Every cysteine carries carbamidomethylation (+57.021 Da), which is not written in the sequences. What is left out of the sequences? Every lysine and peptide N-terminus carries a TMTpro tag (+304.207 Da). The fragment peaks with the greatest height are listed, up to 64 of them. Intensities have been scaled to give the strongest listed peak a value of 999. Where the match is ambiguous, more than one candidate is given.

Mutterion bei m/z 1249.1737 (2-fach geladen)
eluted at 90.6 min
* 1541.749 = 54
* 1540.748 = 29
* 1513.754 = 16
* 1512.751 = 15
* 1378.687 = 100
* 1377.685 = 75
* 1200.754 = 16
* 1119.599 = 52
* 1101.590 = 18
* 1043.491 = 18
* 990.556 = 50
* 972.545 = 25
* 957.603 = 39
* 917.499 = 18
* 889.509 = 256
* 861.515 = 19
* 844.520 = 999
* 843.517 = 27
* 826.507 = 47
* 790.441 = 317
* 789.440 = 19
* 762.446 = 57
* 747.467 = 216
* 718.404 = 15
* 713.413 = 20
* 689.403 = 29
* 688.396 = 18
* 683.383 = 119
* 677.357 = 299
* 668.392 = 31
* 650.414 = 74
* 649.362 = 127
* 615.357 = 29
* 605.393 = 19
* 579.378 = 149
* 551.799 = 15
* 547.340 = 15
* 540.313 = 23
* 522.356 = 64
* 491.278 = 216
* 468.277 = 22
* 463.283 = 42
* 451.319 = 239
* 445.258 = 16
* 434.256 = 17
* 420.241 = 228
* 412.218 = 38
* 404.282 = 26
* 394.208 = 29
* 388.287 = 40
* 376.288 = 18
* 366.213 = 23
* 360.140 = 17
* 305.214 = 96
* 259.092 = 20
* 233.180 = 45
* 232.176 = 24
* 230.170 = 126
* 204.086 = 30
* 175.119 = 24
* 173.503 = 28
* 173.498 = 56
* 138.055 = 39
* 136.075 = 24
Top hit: DAWLVTEEEYIPPAGAK
Confidence: firm
Not ruled out: none
PTMs: only the fixed ones; Mass error: -2.8 ppm; Backbone bonds with an ion: 15 of 16
Fragment annotation: 451.32 y1, 522.36 y2, 579.38 y3, 650.41 y4, 747.47 y5, 844.52 y6, 957.60 y7, 420.24 b1, 491.28 b2, 677.36 b3, 790.44 b4, 889.51 b5, 990.56 b6, 1119.60 b7, 1377.69 b9, 1540.75 b10, 972.55 b6-H2O, 1101.59 b7-H2O, 463.28 a2, 649.36 a3, 762.45 a4, 861.52 a5, 1512.75 a10, 259.09 internal-EE, 360.14 internal-TEE, 394.21 internal-PPAGA, 136.08 immonium Y, 305.21 whole tag, 1378.69 b9 13C, 1513.75 a10 13C, 1541.75 b10 13C

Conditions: Species: Rattus norvegicus. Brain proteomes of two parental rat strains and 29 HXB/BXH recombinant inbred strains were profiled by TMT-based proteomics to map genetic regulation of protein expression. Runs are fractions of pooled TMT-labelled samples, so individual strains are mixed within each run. Conditions of this sample: material: whole brain. Digest: trypsin. Data were collected with HCD fragmentation on Orbitrap Fusion.